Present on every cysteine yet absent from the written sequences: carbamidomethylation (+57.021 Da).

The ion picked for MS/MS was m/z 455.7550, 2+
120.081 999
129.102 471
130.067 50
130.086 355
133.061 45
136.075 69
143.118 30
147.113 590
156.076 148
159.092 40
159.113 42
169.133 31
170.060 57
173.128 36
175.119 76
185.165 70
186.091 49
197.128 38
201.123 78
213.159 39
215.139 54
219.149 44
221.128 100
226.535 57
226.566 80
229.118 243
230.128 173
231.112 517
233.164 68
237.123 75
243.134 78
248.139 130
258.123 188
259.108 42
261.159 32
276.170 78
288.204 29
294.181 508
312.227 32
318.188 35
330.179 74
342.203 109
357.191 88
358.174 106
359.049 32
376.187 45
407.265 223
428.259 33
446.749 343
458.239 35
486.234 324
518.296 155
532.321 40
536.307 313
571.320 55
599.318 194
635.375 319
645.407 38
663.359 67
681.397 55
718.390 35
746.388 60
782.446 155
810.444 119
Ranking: {"QFVELFK": "firm, 99%"}
Theoretical neutral mass: 909.4960 Da | Precursor error: -0.6 ppm | Matched intensity: 72% | Cleavages seen: 6 of 6 | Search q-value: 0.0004 | Protein match: Protein translocase subunit SecD (secD, H9UE72) | Residues the ladder does not order: none
Ions assigned:
- Imm-F, 120.081
- y(1)-H2O, 129.102
- y(1)-NH3, 130.086
- y(1), 147.113
- internal-VE-CO, 201.123
- internal-EL-CO, 215.139
- internal-VE, 229.118
- internal-LF-CO, 233.164
- internal-EL, 243.134
- a(2), 248.139
- b(2)-H2O, 258.123
- b(2)-NH3, 259.108
- internal-LF, 261.159
- y(2)-H2O, 276.170
- y(2), 294.181
- y(5)^2, 318.188
- internal-VEL, 342.203
- b(3)-H2O, 357.191
- b(3)-NH3, 358.174
- internal-FVE, 376.187
- y(3), 407.265
- precursor-H2O^2, 446.749
- b(4)-H2O, 486.234
- y(4)-H2O, 518.296
- y(4), 536.307
- b(5)-H2O, 599.318
- y(5), 635.375
- b(6)-H2O, 746.388
- y(6), 782.446

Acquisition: The specimen is from Fervidobacterium pennivorans DSM 9078. Enzyme used for proteolysis: trypsin. These spectra were measured on Orbitrap Exploris 480.